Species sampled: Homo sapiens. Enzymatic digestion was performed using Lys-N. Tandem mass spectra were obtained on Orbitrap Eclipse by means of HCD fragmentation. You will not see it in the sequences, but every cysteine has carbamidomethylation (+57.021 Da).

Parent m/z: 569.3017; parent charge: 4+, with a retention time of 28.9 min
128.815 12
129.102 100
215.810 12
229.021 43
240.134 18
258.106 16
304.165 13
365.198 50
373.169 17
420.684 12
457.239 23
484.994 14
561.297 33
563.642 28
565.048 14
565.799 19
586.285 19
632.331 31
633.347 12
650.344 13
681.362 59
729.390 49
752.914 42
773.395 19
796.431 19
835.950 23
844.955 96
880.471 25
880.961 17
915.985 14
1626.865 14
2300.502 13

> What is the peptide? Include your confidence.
{"KEN(deam)AAAPSPVRAPAPSPAKEER": 0.95}

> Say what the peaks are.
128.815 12 ?
129.102 100 ?
215.810 12 ?
229.021 43 ?
240.134 18 b2-H2O+
258.106 16 internal-N(deam)AA
304.165 13 y2+
365.198 50 y6++
373.169 17 b3+
420.684 12 ?
457.239 23 y8++
484.994 14 ?
561.297 33 y4+
563.642 28 y16+++
565.048 14 parent-NH3++++
565.799 19 ?
586.285 19 b6+
632.331 31 y5+
633.347 12 ?
650.344 13 ?
681.362 59 b14++
729.390 49 y6+
752.914 42 y14++
773.395 19 b16++
796.431 19 y15++
835.950 23 y16-H2O++
844.955 96 y16++
880.471 25 y17++
880.961 17 ?
915.985 14 y18++
1626.865 14 ?
2300.502 13 ?

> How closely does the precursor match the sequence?
m/z calculated: 569.3014. Resulting error: +0.6 ppm.

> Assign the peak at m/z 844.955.
The peak at m/z 844.955 is the ion y16++, which here means the last 16 residues (PSPVRAPAPSPAKEER), charge 2+.

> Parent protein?
Paralemmin-1 (PALM, O75781), residues 109 to 130.